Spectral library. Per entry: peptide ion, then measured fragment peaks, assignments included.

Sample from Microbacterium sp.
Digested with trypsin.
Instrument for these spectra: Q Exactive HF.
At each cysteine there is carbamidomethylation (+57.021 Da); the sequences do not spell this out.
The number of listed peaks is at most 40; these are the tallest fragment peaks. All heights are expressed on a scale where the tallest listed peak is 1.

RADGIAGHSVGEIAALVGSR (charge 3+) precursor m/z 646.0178
```
158.0919[0.06] y1-NH3+
159.1127[0.09] internal-SV-CO
187.1075[0.11] internal-SV
319.1715[0.08] y3+
343.1713[0.24] b3+
375.7022[0.11]
389.7012[0.12] b8++
418.2406[0.09] y4+
424.2129[0.23] b9-H2O++
433.2193[0.34] b9++
473.7475[0.07] b10-H2O++
531.3254[0.11] y5+
575.7813[0.29] b12++
602.3650[0.29] y6+
641.3367[0.61] b7+
657.4047[0.06]
667.3193[0.20]
673.4018[0.61] y7+
778.3922[0.08] b8+
786.4819[0.34] y8+
876.4791[0.09]
915.5240[0.22] y9+
972.5489[1.00] y10+
1005.5131[0.08]
1071.6143[0.43] y11+
1158.6409[0.46] y12+
```
Match probability: 99%